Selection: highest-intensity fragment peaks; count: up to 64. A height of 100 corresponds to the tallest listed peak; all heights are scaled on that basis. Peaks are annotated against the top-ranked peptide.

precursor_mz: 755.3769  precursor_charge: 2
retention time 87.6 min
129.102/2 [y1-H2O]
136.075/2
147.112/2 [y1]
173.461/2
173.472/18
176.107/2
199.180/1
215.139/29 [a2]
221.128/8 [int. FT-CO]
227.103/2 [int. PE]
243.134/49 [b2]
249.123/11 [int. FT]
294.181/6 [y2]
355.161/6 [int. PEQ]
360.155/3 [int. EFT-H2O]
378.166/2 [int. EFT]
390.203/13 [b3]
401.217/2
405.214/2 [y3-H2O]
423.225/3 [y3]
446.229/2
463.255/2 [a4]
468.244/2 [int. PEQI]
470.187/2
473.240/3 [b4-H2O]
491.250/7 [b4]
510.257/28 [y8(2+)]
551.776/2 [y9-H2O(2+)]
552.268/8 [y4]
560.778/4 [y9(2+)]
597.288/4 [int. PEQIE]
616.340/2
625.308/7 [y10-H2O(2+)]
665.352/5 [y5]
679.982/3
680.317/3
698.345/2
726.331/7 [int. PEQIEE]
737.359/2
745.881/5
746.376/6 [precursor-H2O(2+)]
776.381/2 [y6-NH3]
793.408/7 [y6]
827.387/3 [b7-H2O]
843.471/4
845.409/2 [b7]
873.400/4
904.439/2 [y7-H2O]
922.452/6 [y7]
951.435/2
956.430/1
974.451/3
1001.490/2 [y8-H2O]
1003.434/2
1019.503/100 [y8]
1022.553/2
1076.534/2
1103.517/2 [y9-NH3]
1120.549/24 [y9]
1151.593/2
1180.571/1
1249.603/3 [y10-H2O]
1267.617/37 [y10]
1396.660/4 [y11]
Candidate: IEFTPEQIEEFK, probability 99%
Modified residues: none | Chemical formula: C70H104N14O23 | Calculated mass: 1508.7399 Da | Error: -0.4 ppm | Matched intensity: 86% | Bond coverage: 11 of 11 | Observed mass: 1508.739 Da | Order taken from the database: none

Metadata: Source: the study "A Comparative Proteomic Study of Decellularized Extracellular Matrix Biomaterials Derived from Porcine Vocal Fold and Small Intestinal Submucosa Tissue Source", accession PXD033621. Origin (species): Sus scrofa. Vocal fold dECM made by NaCl lysis, nuclease and isopropanol washes, then cryomilling. Lysates run as a single stacking gel band, reduced with DTT, alkylated with iodoacetic acid, trypsin digested. Nano-LC C18 3 h gradient, Orbitrap Fusion, HCD top speed. Conditions of this sample: material: vocal fold; treatment: decellularized. The digestion used trypsin. Instrument | Orbitrap Fusion.